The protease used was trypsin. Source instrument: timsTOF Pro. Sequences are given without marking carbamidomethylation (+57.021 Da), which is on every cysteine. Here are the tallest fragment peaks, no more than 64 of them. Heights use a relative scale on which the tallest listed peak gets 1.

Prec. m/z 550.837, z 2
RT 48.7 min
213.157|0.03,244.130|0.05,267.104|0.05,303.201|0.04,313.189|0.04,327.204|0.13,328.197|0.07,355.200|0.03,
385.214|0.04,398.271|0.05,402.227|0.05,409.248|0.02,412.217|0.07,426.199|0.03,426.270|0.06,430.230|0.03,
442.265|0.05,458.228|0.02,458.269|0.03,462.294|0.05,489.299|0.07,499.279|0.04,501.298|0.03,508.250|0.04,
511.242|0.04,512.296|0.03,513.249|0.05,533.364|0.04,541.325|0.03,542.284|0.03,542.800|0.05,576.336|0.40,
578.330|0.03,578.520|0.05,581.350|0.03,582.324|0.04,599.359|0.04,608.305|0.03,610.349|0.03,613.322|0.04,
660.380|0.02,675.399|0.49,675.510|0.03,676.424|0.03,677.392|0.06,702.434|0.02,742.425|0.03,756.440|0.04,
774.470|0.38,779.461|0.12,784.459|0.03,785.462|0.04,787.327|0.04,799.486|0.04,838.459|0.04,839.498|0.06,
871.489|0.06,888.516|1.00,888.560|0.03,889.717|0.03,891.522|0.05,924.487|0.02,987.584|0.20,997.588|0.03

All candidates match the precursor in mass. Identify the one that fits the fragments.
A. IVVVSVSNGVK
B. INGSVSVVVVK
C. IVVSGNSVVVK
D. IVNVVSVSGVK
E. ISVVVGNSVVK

Select D (IVNVVSVSGVK). Matched ions (b and y): 4 for A, 2 for B, 4 for C, 10 for D and 2 for E.

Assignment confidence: 99%
Fragment annotation: 303.20 (y3), 489.30 (y5), 576.34 (y6), 675.40 (y7), 774.47 (y8), 888.52 (y9), 987.58 (y10), 213.16 (b2), 327.20 (b3), 426.27 (b4), 871.49 (y9-NH3), 409.25 (b4-NH3), 838.46 (b9-NH3), 244.13 (internal VSG), 313.19 (internal VNV)